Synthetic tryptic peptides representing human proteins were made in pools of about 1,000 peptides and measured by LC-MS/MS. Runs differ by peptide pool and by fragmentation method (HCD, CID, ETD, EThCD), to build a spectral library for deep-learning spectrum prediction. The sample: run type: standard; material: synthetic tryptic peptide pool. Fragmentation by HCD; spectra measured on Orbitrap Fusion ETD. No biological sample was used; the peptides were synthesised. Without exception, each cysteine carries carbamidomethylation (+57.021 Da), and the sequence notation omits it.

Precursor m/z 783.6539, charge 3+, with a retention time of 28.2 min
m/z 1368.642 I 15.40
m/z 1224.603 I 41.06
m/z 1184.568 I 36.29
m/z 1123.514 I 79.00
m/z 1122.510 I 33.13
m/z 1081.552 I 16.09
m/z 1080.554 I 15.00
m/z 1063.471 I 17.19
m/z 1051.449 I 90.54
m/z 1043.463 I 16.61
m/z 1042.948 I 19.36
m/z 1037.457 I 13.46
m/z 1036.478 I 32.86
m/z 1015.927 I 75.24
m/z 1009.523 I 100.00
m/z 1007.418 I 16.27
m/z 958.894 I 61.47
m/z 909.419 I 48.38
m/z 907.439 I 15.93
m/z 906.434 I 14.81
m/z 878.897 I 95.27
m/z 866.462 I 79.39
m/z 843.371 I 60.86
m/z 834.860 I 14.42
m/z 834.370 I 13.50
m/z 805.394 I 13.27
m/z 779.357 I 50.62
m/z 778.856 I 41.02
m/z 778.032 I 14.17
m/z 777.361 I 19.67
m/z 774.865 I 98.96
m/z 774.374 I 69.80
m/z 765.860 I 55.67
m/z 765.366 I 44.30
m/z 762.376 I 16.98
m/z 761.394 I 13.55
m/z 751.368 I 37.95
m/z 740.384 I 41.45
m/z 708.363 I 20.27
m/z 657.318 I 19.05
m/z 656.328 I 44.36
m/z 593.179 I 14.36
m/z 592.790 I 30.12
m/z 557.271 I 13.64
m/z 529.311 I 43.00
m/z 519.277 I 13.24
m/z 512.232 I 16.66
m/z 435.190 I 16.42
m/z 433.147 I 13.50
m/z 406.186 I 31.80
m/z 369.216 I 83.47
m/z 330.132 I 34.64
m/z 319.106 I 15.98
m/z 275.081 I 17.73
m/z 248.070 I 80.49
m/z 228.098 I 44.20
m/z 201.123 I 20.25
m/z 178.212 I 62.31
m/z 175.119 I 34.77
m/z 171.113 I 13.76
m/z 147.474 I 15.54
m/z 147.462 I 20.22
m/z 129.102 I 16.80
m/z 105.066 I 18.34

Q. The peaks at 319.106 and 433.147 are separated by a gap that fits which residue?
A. The gap amounts to 114.041; the matching residue is asparagine (N) at residue mass 114.043.

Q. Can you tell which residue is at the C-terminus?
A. Arginine (R).

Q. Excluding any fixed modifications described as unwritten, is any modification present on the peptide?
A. No, none.

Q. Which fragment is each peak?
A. 175.119 is y1 +R, 406.186 is y3 +AC, 519.277 is y4 +L, 656.328 is y5 +H, 866.462 is y7 +PL, 1184.568 is y10 +GCT, 592.790 is y10 2+, 657.318 is y11 2+ +E, 778.856 is y13 2+ +NE, 843.371 is y14 2+ +E, 878.897 is y15 2+ +A, 958.894 is y16 2+ +C, 1015.927 is y17 2+ +N, 1051.449 is y18 2+ +A, 248.070 is b2 +SC, 319.106 is b3 +A, 433.147 is b4 +N, 593.179 is b5 +C, 834.370 is y14-H2O 2+, 834.860 is y14-NH3 2+, 1007.418 is y17-NH3 2+, 1042.948 is y18-NH3 2+, 779.357 is y13 2+ isotope, 1043.463 is y18-NH3 2+ isotope

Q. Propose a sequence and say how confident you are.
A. SCANCAENEEGCTPLHLACR - 0.99